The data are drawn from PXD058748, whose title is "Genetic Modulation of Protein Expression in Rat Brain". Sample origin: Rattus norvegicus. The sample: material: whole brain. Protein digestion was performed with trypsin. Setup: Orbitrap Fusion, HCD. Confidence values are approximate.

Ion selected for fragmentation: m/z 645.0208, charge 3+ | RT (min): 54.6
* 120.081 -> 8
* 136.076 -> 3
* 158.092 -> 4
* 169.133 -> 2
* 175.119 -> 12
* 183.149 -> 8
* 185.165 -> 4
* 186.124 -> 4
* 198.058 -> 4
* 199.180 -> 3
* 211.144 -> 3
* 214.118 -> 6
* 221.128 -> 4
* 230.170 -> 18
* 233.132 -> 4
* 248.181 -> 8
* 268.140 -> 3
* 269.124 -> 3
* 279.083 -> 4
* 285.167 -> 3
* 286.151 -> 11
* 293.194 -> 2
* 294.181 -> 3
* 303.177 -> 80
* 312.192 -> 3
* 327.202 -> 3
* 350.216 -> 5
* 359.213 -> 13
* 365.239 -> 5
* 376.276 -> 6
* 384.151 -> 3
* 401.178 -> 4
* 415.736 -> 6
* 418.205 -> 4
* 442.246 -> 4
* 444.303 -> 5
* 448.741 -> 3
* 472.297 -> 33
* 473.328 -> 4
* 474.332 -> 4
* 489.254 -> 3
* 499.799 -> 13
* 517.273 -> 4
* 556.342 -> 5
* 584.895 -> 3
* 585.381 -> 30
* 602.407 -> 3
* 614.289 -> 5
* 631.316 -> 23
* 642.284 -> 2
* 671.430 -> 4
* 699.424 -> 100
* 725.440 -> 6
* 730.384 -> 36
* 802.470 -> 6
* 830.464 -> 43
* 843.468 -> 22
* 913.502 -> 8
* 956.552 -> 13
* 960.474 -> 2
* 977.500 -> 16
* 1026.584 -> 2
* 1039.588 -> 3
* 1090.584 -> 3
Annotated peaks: y1+ +R = 175.119, y2+ +Q = 303.177, y3+ +D = 418.205, y4+ +V = 517.273, y5+ +N = 631.316, y6+ +V = 730.384, y7+ +L = 843.468, y8+ +L = 956.552, b1+ +[TMT6plex]-E = 359.213, b2+ +L = 472.297, b3+ +I = 585.381, b4+ +N = 699.424, b5+ +M = 830.464, b6+ +M[Oxidation] = 977.500, b7+ +L = 1090.584, y1-NH3+ = 158.092, y2-H2O+ = 285.167, y2-NH3+ = 286.151, y3-NH3+ = 401.178, y5-NH3+ = 614.289, y9-CH4SO+ = 1039.588, b6-CH4SO+ = 913.502, b6-NH3+ = 960.474, b7-CH4SO+ = 1026.584, a2+ = 444.303, a4+ = 671.430, a5+ = 802.470, internal VN-CO = 186.124, internal VN = 214.118, internal MM[Oxidation] = 279.083, internal LVN = 327.202, whole tag = 230.170
Ranking:
1. [TMT6plex]-ELINMM[Oxidation]LLVNVDQR (confidence 0.99)
Formula: C80[13C]4H146N21[15N]O25S2; Theoretical neutral mass: 1932.0375 Da; Error: +1.6 ppm; Share of listed intensity explained: 79%; Bond coverage: 13 of 13; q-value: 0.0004